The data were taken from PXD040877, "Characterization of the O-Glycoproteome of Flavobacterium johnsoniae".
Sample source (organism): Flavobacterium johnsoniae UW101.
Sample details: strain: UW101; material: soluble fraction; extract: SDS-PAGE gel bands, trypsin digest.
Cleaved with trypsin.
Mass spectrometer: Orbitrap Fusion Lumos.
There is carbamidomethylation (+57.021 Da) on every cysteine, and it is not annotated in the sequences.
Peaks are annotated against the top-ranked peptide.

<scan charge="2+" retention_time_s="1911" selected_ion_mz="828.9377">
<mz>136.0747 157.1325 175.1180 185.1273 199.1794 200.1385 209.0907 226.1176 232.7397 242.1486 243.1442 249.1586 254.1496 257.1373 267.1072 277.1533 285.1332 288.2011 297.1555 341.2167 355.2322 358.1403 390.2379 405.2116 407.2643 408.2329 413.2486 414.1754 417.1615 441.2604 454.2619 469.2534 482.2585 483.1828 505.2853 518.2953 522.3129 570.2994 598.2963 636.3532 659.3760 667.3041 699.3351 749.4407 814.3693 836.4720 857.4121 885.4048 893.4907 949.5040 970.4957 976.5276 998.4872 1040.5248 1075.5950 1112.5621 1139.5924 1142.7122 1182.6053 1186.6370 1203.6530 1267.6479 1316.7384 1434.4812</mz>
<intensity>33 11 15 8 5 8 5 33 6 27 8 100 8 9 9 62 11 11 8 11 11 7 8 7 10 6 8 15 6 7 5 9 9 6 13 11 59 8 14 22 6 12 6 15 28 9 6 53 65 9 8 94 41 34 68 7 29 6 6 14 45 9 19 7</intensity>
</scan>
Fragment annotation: {"175.1180": "y1 +R", "288.2011": "y2 +L", "522.3129": "y4 +PH", "636.3532": "y5 +N", "749.4407": "y6 +L", "836.4720": "y7 +S", "893.4907": "y8 +G", "1040.5248": "y9 +M[Oxidation]", "1139.5924": "y10 +V", "570.2994": "y10²⁺", "1267.6479": "y11 +Q", "277.1533": "b2 +YI", "390.2379": "b3 +I", "518.2953": "b4 +Q", "408.2329": "y3-NH3", "505.2853": "y4-NH3", "976.5276": "y9-CH4SO", "1075.5950": "y10-CH4SO", "1203.6530": "y11-CH4SO", "1316.7384": "y12-CH4SO", "249.1586": "a2", "242.1486": "int IQ", "341.2167": "int IQV", "355.2322": "int IIQ", "136.0747": "immonium Y"}
Shortlist: {"YIIQVM[Oxidation]GSLNPHLR": 0.90}
Precursor error: -12.6 ppm | From protein: DUF4290 domain-containing protein (Fjoh_0132, A5FNP9) | Species: Flavobacterium johnsoniae | Observed mass: 1655.861 Da | Order not shown by the fragments: Y1-I2, P11-H12